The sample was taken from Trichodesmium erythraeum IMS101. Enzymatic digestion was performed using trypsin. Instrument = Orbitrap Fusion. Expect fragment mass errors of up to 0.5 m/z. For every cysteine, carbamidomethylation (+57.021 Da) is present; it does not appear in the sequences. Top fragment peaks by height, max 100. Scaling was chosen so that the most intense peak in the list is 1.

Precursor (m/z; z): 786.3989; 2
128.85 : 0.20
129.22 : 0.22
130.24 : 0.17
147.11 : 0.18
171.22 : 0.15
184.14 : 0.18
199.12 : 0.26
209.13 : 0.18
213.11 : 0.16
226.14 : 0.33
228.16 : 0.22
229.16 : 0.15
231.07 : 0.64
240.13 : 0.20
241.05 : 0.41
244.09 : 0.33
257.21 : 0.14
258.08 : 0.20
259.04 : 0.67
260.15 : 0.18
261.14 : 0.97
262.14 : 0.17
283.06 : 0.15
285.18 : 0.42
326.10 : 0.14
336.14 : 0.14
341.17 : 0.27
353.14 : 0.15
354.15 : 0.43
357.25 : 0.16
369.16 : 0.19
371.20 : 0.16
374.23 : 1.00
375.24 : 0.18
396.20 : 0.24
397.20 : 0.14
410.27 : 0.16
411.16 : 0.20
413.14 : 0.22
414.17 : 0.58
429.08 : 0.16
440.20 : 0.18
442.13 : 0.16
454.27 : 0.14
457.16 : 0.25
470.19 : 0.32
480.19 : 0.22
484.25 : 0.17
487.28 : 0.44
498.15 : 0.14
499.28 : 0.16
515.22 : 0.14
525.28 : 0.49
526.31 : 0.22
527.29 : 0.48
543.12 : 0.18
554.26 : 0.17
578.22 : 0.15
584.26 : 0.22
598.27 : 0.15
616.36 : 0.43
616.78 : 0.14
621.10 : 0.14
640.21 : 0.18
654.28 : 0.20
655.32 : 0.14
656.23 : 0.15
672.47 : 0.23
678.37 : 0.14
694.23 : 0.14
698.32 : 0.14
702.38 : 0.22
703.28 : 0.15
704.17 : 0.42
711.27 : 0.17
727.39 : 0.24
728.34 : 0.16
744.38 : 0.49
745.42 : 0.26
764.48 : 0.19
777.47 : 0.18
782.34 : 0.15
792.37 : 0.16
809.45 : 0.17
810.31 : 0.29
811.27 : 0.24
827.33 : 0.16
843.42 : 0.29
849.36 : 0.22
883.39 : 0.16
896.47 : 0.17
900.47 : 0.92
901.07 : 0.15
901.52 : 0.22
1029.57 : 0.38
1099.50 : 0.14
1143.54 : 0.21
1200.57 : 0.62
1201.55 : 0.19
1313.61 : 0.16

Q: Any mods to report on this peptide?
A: No, none.

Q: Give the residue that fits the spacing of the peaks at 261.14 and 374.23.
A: The distance between the peaks is 113.09, which fits the residue mass of leucine or isoleucine (L/I), 113.08.

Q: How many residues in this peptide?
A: 14 amino acid residues.

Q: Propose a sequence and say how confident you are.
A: EELGNEGVQEIINK
Confidence in the match: almost certain
Next best: none close

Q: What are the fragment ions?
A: y3 at 374.23 | y2 at 261.14 | y8 at 900.47 | b2 at 259.04 | a2 at 231.07 | y11 at 1200.57 | y6 at 744.38 | b5-18 at 525.28 | y4 at 487.28 | y5 at 616.36 | b3-18 at 354.15 | b2-18 at 241.05 | y9 at 1029.57 | y2-17 at 244.09 | b8-18 at 810.31 | y7 at 843.42 | y6+i at 745.42 | y6-17 at 727.39 | b5-18+i at 526.31 | y10 at 1143.54 | b6-18 at 654.28 | b4-18 at 411.16 | y11+i at 1201.55 | b5 at 543.12 | precursor-18^2 at 777.47 | y3+i at 375.24 | y1 at 147.11 | b7-18 at 711.27 | y12 at 1313.61 | b4 at 429.08 | a5 or y9^2 at 515.22